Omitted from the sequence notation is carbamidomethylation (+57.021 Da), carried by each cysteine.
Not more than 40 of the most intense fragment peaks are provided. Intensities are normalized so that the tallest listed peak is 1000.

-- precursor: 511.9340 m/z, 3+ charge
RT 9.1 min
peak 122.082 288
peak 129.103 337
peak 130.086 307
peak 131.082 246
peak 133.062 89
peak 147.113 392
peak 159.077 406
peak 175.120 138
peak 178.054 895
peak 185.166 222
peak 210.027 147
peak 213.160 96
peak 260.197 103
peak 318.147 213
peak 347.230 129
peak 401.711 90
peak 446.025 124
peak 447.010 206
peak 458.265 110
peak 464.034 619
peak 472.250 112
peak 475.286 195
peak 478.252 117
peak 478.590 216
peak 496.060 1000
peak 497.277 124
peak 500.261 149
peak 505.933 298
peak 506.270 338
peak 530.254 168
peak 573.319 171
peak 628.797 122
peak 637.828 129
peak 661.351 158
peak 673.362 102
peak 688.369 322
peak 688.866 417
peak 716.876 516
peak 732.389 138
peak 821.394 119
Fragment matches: 147.113 [y1]; 260.197 [y2]; 347.230 [y3]; 475.286 [y4]; 661.351 [y6]; 732.389 [y7]; 573.319 [y10++]; 688.369 [y12++]; 716.876 [y13++]; 478.252 [y13+++]; 159.077 [b2]; 673.362 [b6]; 401.711 [b7++]; 530.254 [b10++]; 129.103 [y1-H2O]; 130.086 [y1-NH3]; 458.265 [y4-NH3]; 628.797 [b12-H2O++]; 131.082 [a2]; 505.933 [parent-H2O+++]; 506.270 [parent-H2O+++ isotope]; 688.866 [y12++ isotope]
Possible peptides:
1) TGTERKEAADQSLK	very high
PTMs: none
Formula: C62H108N20O25
Mass error: +0.5 ppm
Cleavages seen: 10 of 13
Neutral mass: 1532.780 Da
Order not shown by the fragments: T3-E4, R5-K6, A9-D10

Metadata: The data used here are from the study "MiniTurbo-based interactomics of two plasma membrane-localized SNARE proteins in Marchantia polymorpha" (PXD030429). The analysed material came from Marchantia polymorpha. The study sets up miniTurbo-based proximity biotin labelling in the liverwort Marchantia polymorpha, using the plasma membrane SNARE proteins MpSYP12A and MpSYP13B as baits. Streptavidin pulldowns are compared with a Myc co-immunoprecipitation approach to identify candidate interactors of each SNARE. The protein sample was treated with trypsin for digestion. The spectra come from Q Exactive, and fragmentation was by HCD.